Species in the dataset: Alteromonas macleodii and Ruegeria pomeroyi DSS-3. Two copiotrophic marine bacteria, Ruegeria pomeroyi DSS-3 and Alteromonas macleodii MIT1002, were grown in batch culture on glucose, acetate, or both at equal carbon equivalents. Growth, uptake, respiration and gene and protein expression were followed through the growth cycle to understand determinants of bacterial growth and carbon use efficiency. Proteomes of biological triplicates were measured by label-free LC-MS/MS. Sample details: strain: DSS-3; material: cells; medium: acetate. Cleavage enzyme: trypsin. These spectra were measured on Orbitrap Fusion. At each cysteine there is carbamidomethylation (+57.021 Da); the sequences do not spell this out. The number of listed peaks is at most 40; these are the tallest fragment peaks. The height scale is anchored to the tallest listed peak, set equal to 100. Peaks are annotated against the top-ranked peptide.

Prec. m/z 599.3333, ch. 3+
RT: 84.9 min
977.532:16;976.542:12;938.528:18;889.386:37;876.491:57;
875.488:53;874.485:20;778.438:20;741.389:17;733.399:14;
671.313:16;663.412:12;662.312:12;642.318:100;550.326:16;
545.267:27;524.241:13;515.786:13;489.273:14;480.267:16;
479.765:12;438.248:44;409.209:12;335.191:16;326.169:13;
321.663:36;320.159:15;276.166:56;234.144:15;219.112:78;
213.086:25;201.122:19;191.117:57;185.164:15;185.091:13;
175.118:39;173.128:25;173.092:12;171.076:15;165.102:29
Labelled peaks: 175.12 y(1) +R; 276.17 y(2) +T; 545.27 y(5) +PGD; 642.32 y(6) +P; 321.66 y(6)^2+; 741.39 y(7) +V; 938.53 b(9)-H2O
Putative peptide: AKLDVQSLTVVPPGDTR (90%)
Chemical formula: C78H134N22O26
Monoisotopic mass: 1794.9840 Da
Precursor error: -3.3 ppm
Backbone bonds with an ion: 5 of 16
Protein match: Type I secretion system ATPase (SPO3728, Q5LM36)
Position in protein: 331-347
Residues whose order the peaks leave open: A1-V10, P13-D15